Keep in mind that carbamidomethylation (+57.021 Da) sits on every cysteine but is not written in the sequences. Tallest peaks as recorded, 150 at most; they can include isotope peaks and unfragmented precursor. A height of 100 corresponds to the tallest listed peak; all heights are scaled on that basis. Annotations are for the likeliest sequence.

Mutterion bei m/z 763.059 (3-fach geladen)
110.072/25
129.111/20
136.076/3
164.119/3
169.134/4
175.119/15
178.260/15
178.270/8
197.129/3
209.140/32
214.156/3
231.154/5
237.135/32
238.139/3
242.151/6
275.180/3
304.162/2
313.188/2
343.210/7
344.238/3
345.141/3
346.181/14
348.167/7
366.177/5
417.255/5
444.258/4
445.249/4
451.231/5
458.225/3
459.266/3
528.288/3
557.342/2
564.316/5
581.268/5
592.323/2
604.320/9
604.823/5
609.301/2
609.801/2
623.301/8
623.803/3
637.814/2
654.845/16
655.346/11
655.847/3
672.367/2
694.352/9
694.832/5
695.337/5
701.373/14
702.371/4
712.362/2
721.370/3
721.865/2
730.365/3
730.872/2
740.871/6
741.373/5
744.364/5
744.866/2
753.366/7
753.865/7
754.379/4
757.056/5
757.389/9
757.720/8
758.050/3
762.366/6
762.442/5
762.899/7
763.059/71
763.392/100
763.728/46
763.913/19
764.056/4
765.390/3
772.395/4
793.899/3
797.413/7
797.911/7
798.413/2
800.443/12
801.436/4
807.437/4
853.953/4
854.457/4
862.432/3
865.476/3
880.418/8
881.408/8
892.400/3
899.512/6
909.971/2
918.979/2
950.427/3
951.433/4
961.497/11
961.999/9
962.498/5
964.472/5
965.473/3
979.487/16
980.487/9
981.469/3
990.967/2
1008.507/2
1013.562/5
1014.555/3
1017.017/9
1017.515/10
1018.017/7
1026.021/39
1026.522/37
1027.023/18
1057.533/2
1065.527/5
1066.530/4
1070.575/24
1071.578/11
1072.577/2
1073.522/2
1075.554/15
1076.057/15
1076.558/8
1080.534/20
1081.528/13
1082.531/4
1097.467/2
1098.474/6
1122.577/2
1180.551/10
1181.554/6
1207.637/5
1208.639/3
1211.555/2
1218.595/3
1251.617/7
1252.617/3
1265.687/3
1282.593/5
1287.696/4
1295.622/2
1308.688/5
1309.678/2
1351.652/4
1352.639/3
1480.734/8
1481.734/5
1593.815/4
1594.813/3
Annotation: 175.12 y1 +R; 304.16 y2 +E; 451.23 y3 +F; 564.32 y4 +L; 701.37 y5 +H; 800.44 y6 +V; 899.51 y7 +V; 1013.56 y8 +N; 1070.58 y9 +G; 1207.64 y10 +H; 604.32 y10++; 1308.69 y11 +T; 654.85 y11++; 712.36 y12++ +D; 1480.73 y13 +G; 740.87 y13++; 1593.82 y14 +L; 797.41 y14++; 853.95 y15++ +I; 961.50 y17++ +SQ; 1026.02 y18++ +E; 1075.55 y19++ +V; 237.14 b2 +HV; 366.18 b3 +E; 581.27 b5 +SQ; 694.35 b6 +I; 807.44 b7 +L; 979.49 b9 +GD; 1080.53 b10 +T; 609.30 b11++ +H; 637.81 b12++ +G; 694.83 b13++ +N; 744.36 b14++ +V; 793.90 b15++ +V; 862.43 b16++ +H; 918.98 b17++ +L; 1017.02 y18-H2O++; 348.17 b3-H2O; 209.14 a2; 757.06 prec-H2O+++; 757.39 prec-NH3+++; 763.06 prec+++; 214.16 internal QI-CO; 242.15 internal QI; 313.19 internal NVV; 345.14 internal ESQ; 458.23 internal ESQI; 110.07 H immonium; 238.14 b2 iso1; 604.82 y10++ iso1; 609.80 b11++ iso1; 655.35 y11++ iso1; 655.85 y11++ iso2; 695.34 b13++ iso1; 702.37 y5 iso1; 741.37 y13++ iso1; 744.87 b14++ iso1; 757.72 prec-NH3+++ iso1; 758.05 prec-NH3+++ iso2; 763.39 prec+++ iso1; 763.73 prec+++ iso2; 764.06 prec+++ iso3; 797.91 y14++ iso1; 798.41 y14++ iso2; 854.46 y15++ iso1; 962.00 y17++ iso1; 962.50 y17++ iso2; 980.49 b9 iso1; 1017.52 y18-H2O++ iso1; 1018.02 y18-H2O++ iso2; 1026.52 y18++ iso1; 1027.02 y18++ iso2; 1071.58 y9 iso1; 1072.58 y9 iso2; 1076.06 y19++ iso1; 1076.56 y19++ iso2; 1208.64 y10 iso1; 1481.73 y13 iso1; 1594.81 y14 iso1
Ranked matches:
- HVESQILGDTHGNVVHLFER, high
Modified residues: none
Elemental formula: C100H155N31O31
Matched intensity: 71%
Cleavages seen: 18 of 19
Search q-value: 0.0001
From protein: Pyruvate carboxylase (pyc, Q2K340)
Measured neutral mass: 2286.155 Da
Order not fixed by the main ion series: S4-Q5

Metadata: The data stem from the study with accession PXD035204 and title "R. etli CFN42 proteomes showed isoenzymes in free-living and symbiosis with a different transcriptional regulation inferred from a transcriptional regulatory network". The sample material stems from Rhizobium etli CFN 42. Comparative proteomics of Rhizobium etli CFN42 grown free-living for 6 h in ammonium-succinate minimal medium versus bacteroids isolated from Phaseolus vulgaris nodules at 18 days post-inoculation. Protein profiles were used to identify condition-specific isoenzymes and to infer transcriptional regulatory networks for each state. The sample: strain: CFN42; material: free-living cells; setting: free-living culture; time: 6 h growth; medium: minimal medium with ammonium chloride and succinate. Protease: trypsin. The instrument was LTQ, and the fragmentation method was HCD.